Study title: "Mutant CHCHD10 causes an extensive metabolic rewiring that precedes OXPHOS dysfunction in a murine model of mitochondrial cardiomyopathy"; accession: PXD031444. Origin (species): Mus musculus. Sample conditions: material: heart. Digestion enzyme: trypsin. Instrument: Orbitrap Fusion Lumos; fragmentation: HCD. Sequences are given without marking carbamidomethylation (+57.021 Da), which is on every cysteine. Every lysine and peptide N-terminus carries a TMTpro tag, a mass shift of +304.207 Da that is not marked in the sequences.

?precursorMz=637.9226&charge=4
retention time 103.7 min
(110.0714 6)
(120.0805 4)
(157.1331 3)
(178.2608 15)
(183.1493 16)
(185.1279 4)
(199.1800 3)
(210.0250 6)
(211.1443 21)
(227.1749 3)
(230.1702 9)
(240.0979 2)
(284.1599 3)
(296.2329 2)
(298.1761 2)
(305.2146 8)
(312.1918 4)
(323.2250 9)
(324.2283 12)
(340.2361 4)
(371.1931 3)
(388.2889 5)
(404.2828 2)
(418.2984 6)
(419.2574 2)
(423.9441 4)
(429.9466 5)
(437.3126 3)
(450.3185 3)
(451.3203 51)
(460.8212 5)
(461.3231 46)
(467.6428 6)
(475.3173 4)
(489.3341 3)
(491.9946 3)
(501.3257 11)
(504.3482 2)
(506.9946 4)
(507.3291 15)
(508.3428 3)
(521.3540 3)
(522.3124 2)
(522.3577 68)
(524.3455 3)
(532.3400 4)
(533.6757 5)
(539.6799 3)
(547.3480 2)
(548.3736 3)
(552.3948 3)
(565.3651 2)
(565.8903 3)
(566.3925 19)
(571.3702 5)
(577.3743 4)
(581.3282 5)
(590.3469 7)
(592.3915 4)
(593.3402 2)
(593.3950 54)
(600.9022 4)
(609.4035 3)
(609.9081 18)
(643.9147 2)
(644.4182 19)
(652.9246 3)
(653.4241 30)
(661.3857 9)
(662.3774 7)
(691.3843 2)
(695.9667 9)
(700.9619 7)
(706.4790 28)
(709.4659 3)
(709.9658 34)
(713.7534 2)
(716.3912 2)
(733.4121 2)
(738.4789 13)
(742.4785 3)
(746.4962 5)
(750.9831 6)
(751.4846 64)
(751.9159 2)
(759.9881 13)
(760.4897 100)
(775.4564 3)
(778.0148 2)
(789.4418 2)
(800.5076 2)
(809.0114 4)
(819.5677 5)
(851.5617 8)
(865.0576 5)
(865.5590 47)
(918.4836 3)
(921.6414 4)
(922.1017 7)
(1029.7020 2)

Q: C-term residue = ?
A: It is lysine (K).

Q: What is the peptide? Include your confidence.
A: {"LAKPLSSLTPLILAAK": "high", "LAKPLSSLTPLIIAAK": "very low"}
I/L variants: identical fragment masses.

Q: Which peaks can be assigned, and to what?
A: 157.1331: int LA-CO | 183.1493: int PL-CO | 185.1279: int LA | 199.1800: int LI-CO | 211.1443: int PL | 227.1749: int LI | 298.1761: int PLS | 305.2146: tag ion | 312.1918: int LTP | 324.2283: int PLI | 418.2984: b1 | 437.3126: int PLIL | 451.3203: y1 | 461.3231: b3²⁺ | 489.3341: b2 | 504.3482: y2-H2O | 522.3577: y2 | 566.3925: b5²⁺ | 593.3950: y3 | 600.9022: b6-H2O²⁺ | 609.9081: b6²⁺ | 644.4182: b7-H2O²⁺ | 653.4241: b7²⁺ | 700.9619: b8-H2O²⁺ | 706.4790: y4 | 709.9658: b8²⁺ | 751.4846: b9-H2O²⁺ | 760.4897: b9²⁺ | 800.5076: b10-NH3²⁺ | 809.0114: b10²⁺ | 819.5677: y5 | 865.5590: b11²⁺ | 921.6414: b3 | 922.1017: b12²⁺ | 1029.7020: y7

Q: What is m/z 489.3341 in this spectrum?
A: Ion b2 is the peak at m/z 489.3341: the first 2 residues (LA), charge 1+.

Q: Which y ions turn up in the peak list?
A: y1, y2, y3, y4, y5 and y7.

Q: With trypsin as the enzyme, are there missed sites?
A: There are none.